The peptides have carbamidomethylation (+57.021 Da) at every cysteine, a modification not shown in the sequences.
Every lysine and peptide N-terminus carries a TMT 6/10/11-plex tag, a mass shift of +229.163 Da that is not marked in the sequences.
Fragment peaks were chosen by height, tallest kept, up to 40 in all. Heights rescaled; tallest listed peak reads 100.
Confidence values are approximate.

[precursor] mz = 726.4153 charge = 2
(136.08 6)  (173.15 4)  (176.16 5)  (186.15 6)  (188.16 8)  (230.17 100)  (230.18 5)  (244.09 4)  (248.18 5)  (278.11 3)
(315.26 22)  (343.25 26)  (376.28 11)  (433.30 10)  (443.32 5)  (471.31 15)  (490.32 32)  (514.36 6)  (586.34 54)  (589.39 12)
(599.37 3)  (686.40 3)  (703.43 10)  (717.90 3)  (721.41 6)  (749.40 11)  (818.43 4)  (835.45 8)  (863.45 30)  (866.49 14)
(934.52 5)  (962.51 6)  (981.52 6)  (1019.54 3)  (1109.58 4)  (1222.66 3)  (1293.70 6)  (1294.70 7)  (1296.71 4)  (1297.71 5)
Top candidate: LQDYNVGGK
Conf.: almost certain, 99%
Not ruled out: nothing close
Modifications: only the fixed ones; Molecular formula: C59[13C]8H108N14[15N]2O19; Mass error: -1.7 ppm; Intensity explained: 85%; Bond coverage: 8 of 8; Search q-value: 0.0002; Precursor neutral mass: 1450.816 Da; Residues the ladder does not order: none
Peak identities:
* 230.17 = tag ion
* 586.34 = b3
* 490.32 = y3
* 863.45 = b5
* 343.25 = b1
* 315.26 = a1
* 471.31 = b2
* 866.49 = y6
* 589.39 = y4
* 749.40 = b4
* 376.28 = y1
* 433.30 = y2
* 703.43 = y5
* 835.45 = a5
* 962.51 = b6
* 981.52 = y7
* 721.41 = a4
* 136.08 = imm Y
* 934.52 = a6
* 443.32 = a2
* 1109.58 = y8
* 244.09 = int(QD)
* 686.40 = y5-NH3
* 1019.54 = b7
* 717.90 = precursor-NH3 2+
* 278.11 = int(YN)

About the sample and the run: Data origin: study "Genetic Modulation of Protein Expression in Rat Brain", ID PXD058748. The specimen is from Rattus norvegicus. The protein sample was treated with trypsin for digestion. Instrument: Orbitrap Fusion, HCD.